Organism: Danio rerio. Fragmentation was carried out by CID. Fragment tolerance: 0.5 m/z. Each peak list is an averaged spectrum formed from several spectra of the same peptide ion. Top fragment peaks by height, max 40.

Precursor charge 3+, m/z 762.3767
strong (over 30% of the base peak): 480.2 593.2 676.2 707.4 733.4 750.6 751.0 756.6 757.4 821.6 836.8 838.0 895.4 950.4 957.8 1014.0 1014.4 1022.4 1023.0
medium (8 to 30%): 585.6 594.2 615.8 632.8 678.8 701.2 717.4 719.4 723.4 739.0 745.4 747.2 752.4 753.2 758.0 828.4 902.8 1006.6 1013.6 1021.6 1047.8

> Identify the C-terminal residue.
Arginine, symbol R.

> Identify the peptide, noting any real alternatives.
LQEEIHQKEEAENNLSAFR
Chance of being right: 0.99

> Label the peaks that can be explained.
y_4 (480.2) | y_5 (593.2) | y_6 (707.4) | y_7 (821.6) | y_8 (950.4) | y_9 (1021.6) | y_14++ (836.8) | y_16++ (957.8) | y_17++ (1022.4) | b_8 (1006.6) | b_10++ (632.8) | y_17-H2O++ (1013.6) | prec-H2O+++ (756.6)

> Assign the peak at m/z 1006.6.
Ion b_8 is the peak at m/z 1006.6: the first 8 residues (LQEEIHQK), charge 1+.